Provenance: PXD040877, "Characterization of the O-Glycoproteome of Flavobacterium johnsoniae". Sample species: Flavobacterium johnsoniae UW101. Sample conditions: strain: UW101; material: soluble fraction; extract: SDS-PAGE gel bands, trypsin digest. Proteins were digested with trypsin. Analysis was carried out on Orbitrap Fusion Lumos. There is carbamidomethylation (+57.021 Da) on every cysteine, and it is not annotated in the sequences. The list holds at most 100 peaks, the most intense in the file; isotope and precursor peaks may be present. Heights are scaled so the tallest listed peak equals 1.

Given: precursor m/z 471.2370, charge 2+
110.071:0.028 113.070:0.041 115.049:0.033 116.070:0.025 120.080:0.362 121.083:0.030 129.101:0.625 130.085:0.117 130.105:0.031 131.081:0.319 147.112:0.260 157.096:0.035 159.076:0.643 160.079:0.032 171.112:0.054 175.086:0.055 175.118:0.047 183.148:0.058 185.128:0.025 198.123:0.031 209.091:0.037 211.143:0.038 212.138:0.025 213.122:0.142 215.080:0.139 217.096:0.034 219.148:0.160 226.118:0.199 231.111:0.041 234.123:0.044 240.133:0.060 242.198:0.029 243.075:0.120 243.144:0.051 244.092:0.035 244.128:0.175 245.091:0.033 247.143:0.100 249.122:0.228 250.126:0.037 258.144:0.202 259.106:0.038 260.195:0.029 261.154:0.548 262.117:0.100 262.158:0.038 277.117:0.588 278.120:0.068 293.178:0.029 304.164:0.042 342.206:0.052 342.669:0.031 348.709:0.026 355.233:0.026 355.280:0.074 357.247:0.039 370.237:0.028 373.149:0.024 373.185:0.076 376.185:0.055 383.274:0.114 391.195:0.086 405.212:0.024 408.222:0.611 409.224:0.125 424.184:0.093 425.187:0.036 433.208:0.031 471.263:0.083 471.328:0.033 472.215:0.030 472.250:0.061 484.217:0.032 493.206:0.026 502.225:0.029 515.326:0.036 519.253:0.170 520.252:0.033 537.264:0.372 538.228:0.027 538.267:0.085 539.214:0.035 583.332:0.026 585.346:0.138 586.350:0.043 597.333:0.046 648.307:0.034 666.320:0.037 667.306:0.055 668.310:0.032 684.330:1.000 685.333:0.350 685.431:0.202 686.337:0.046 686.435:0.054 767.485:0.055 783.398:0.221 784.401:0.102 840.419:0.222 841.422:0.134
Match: TGVFEFNK (prob. 0.99)
Formula: C44H64N10O13
Calculated mass: 940.4654 Da
Bonds covered: 7 of 7
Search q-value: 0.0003
Protein match: beta-N-acetylhexosaminidase (Fjoh_2039, A5FIA4)
Position in protein: 43-50
Annotated peaks: y1 147.112, y2 261.154, y3 408.222, y4 537.264, y5 684.330, y5++ 342.669, y6 783.398, y7 840.419, b2 159.076, b3 258.144, b4 405.212, y1-H2O 129.101, y1-NH3 130.085, y2-H2O 243.144, y2-NH3 244.128, y3-NH3 391.195, y4-H2O 519.253, y5-H2O 666.320, y5-NH3 667.306, b3-H2O 240.133, a2 131.081, internal GV 157.096, internal VF-CO 219.148, internal FN-CO 234.123, internal VF 247.143, internal FE-CO 249.122, internal FE-H2O 259.106, internal FN 262.117, internal FE 277.117, internal GVF 304.164, internal VFE 376.185, internal FEF 424.184, internal GVFE 433.208, internal FEFN 538.228, F immonium 120.080, F immonium 13C 121.083, y1-H2O 13C 130.105, b2 13C 160.079, internal FE-CO 13C 250.126, y2 13C 262.158, internal FE 13C 278.120, y3 13C 409.224, internal FEF 13C 425.187, y4-H2O 13C 520.252, y4 13C 538.267, y5-NH3 13C 668.310, y5 13C 685.333, y5 13C2 686.337, y6 13C 784.401, y7 13C 841.422